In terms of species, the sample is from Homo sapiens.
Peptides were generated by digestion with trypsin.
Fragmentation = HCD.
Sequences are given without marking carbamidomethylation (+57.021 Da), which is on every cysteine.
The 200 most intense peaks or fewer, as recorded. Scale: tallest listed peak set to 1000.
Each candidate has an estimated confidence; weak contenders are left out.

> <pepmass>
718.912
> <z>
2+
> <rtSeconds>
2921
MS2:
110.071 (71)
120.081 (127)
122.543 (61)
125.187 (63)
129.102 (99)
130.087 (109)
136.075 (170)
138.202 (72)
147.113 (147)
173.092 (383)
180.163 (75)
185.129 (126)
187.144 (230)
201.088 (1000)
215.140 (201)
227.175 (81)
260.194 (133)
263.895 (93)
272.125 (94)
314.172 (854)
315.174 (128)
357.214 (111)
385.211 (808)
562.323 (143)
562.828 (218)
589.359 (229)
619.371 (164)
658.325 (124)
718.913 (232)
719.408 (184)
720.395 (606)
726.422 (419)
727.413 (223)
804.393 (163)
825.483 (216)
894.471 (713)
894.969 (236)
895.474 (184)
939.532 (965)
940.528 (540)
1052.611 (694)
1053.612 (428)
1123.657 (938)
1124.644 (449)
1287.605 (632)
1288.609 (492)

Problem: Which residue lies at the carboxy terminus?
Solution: Lysine, i.e. K.

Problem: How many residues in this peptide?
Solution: 13 residues long.

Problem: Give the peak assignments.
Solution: {"147.113": "y1 +K", "260.194": "y2 +L", "589.359": "y5 +LDT", "726.422": "y6 +H", "825.483": "y7 +V", "939.532": "y8 +N", "1052.611": "y9 +I", "1123.657": "y10 +A", "562.323": "y10 2+", "201.088": "b2 +AE", "314.172": "b3 +I", "385.211": "b4 +A", "129.102": "y1-H2O", "130.087": "y1-NH3", "173.092": "a2", "357.214": "a4", "718.913": "prec 2+", "185.129": "int IA", "187.144": "int TL-CO", "215.140": "int TL", "110.071": "Imm-H", "315.174": "b3 isotope", "940.528": "y8 isotope", "1053.612": "y9 isotope"}

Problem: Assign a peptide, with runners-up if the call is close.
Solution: AEIAINVHLDTLK
Est. probability: 0.99

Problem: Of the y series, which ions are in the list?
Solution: y1, y2, y5, y6, y7, y8, y9 and y10.

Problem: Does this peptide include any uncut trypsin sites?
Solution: The peptide contains none.

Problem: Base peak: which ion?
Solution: m/z 201.088 is b2: the first 2 residues (AE), charge 1+.

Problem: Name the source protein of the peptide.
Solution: Cyclic nucleotide-gated channel alpha-1 (CNGA1, P29973), residues 459 to 471; number of other genes with the same peptide: 1.